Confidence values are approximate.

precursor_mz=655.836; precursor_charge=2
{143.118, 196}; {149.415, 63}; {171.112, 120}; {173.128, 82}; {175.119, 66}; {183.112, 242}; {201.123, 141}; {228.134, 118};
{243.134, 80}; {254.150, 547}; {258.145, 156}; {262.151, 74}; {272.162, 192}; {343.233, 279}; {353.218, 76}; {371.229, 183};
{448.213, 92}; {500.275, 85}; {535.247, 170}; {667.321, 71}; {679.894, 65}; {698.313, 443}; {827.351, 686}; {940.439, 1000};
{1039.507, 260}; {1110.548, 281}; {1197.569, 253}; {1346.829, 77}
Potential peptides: {"ISAVIEYSADRS": "99%"}
PTMs: none; Matched intensity: 91%; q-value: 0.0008; Species: Hypsibius exemplaris; Observed mass: 1309.657 Da; Specificity: one end was not made by the enzyme; Stretches of unproven order: A9-D10, R11-S12
Assigned peaks: {"AV-CO internal": 143.12, "AV internal": 171.11, "a2": 173.13, "b2-H2O": 183.11, "b2": 201.12, "IE internal": 243.13, "b3-H2O": 254.15, "SAV internal": 258.15, "y2": 262.15, "b3": 272.16, "a4": 343.23, "b4-H2O": 353.22, "b4": 371.23, "y4": 448.21, "y5": 535.25, "y6": 698.31, "y7": 827.35, "y8": 940.44, "y9": 1039.51, "y10": 1110.55, "y11": 1197.57}

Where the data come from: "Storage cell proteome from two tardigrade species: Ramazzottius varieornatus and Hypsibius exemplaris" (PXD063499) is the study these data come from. The study covers Ramazzottius varieornatus and Hypsibius exemplaris. Recorded for this sample: material: storage cells; treatment: starved 48 h. Cleavage enzyme: trypsin. Acquisition details: instrument Orbitrap Exploris 480, fragmentation HCD.